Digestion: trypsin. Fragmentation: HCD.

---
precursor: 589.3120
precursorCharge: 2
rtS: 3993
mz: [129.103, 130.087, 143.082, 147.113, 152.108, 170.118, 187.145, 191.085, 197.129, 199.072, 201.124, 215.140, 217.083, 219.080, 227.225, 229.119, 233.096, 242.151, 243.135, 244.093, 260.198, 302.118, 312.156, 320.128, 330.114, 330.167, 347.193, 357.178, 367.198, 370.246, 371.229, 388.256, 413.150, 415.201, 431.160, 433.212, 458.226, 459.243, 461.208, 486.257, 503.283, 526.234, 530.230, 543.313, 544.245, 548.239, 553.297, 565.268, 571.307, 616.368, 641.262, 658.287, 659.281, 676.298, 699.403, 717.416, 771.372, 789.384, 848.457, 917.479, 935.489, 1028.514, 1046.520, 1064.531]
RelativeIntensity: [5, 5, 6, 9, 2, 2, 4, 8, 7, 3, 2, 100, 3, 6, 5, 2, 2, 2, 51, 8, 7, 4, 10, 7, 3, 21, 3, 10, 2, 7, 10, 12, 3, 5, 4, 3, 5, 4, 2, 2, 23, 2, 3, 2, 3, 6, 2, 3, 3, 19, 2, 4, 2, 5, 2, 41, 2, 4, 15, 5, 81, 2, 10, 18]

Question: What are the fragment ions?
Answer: 215.140 a2, 935.489 y8, 243.135 b2, 717.416 y6, 503.283 y4, 330.167 b3, 616.368 y5, 1064.531 y9, 848.457 y7, 388.256 y3, 371.229 y3-NH3, 357.178 LDQ internal, 1046.520 y9-H2O, 312.156 b3-H2O, 147.113 y1, 244.093 DQ internal, 191.085 SM-CO internal, 320.128 SMT internal, 260.198 y2, 370.246 y3-H2O, 219.080 SM internal, 129.103 y1-H2O, 917.479 y8-H2O, 458.226 TLDQ internal, 130.087 y1-NH3, 302.118 SMT-H2O internal, 459.243 y8-H2O 2+, 544.245 b5-H2O, 199.072 ES-H2O internal, 433.212 a4, 217.083 ES internal, 486.257 y4-NH3, 242.151 QL internal, 699.403 y6-H2O, 461.208 b4, 229.119 LD internal, 201.124 LD-CO internal, 233.096 MT internal

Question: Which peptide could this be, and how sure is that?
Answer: {"LESMTLDQLK": "almost certain, 99%"}

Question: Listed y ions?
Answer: y1, y2, y3, y4, y5, y6, y7, y8 and y9.

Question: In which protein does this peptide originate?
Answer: Vitellogenin 7 precursor (vtg7, A3KMS4), residues 828 to 837.

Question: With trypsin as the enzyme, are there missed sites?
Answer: Count: 0.